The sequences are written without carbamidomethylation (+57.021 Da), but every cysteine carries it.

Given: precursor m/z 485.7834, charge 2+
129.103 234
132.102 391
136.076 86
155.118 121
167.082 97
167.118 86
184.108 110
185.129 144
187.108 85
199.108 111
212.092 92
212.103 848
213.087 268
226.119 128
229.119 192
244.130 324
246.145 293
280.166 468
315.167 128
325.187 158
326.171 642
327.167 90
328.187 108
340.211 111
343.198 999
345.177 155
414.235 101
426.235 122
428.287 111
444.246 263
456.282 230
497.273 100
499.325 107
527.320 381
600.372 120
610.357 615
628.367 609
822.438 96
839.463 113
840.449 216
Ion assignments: 132.102 y_1 | 246.145 y_2 | 444.246 y_4 | 244.130 b_2 | 343.198 b_3 | 456.282 b_4 | 527.320 b_5 | 628.367 b_6 | 839.463 b_8 | 229.119 y_2-NH3 | 426.235 y_4-H2O | 497.273 y_5-H2O | 226.119 b_2-H2O | 325.187 b_3-H2O | 326.171 b_3-NH3 | 610.357 b_6-H2O | 822.438 b_8-NH3 | 428.287 a_4 | 499.325 a_5 | 600.372 a_6 | 184.108 internal PN-CO | 185.129 internal LA | 199.108 internal TP | 212.103 internal PN | 328.187 internal DVL
Call: KDVLATPNL
Estimated confidence: very high
Other contenders: none close
PTMs: none | Chemical formula: C43H75N11O14 | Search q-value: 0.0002

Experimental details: organism=Macrostomum lignano. Sample details: strain: DV1; material: tail tissue; extract: deglycosylated. Digestion: Lys-N. Instrument and fragmentation method: Q Exactive, HCD.